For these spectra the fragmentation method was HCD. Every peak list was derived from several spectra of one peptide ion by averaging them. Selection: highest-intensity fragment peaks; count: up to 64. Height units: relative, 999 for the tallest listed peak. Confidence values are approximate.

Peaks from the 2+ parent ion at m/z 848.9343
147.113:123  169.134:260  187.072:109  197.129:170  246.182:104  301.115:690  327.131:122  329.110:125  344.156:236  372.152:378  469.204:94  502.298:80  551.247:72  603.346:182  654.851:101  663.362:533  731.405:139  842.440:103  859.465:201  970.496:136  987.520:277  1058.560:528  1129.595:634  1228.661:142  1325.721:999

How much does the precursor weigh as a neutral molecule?
A neutral mass of 1695.854 Da follows from (m/z − 1.00728) × 2.

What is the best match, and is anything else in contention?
{"ADNAPVAAQQQTQQVK": "confident"}

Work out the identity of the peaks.
147.11 -> y1; 169.13 -> PV-CO internal; 187.07 -> b2; 197.13 -> PV internal; 246.18 -> y2; 301.12 -> b3; 344.16 -> a4; 372.15 -> b4; 469.20 -> b5; 502.30 -> y4; 551.25 -> b6-NH3; 603.35 -> y5; 654.85 -> y12-NH3²⁺; 663.36 -> y12²⁺; 731.41 -> y6; 842.44 -> y7-NH3; 859.47 -> y7; 970.50 -> y8-NH3; 987.52 -> y8; 1058.56 -> y9; 1129.60 -> y10; 1228.66 -> y11; 1325.72 -> y12

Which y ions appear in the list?
y1, y2, y4, y5, y6, y7, y8, y9, y10, y11 and y12.

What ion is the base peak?
The m/z 1325.721 peak is y12, meaning the last 12 residues (PVAAQQQTQQVK), charge 1+.